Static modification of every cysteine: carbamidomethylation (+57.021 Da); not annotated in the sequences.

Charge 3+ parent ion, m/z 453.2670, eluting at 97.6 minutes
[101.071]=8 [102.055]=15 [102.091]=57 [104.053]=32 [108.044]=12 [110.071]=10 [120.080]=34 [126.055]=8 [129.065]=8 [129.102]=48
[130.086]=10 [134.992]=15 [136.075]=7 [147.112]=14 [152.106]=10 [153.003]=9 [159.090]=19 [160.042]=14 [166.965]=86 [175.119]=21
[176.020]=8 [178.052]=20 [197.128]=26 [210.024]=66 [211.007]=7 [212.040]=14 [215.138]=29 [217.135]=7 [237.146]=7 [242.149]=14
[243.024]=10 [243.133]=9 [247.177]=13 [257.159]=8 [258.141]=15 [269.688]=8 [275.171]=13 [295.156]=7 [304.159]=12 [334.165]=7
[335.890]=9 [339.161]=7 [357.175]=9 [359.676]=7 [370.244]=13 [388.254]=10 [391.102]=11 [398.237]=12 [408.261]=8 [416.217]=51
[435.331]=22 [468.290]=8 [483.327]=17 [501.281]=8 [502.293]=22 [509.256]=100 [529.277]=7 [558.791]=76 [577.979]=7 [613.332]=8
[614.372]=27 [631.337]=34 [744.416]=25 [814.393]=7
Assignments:
| m/z | ion |
|---|---|
| 101.071 | imm. Q |
| 102.055 | imm. E |
| 104.053 | imm. M |
| 129.102 | y1-H2O |
| 130.086 | y1-NH3 |
| 147.112 | y1 |
| 257.159 | y2-H2O |
| 258.141 | y2-NH3 |
| 275.171 | y2 |
| 370.244 | b4 |
| 388.254 | y3 |
| 483.327 | b5 |
| 502.293 | y4 |
| 613.332 | y5-H2O |
| 614.372 | b6 |
| 631.337 | y5 |
| 744.416 | y6 |
Match: LKGALMLENLQK
Conf.: 99%
Also possible: none
Mods: none
Elemental formula: C60H108N16O17S
Precursor mass error: -0.5 ppm
Matched intensity: 26%

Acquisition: Species listed for the study: Homo sapiens and Mus musculus. Proteolysis: trypsin. Instrument for these spectra: Q Exactive.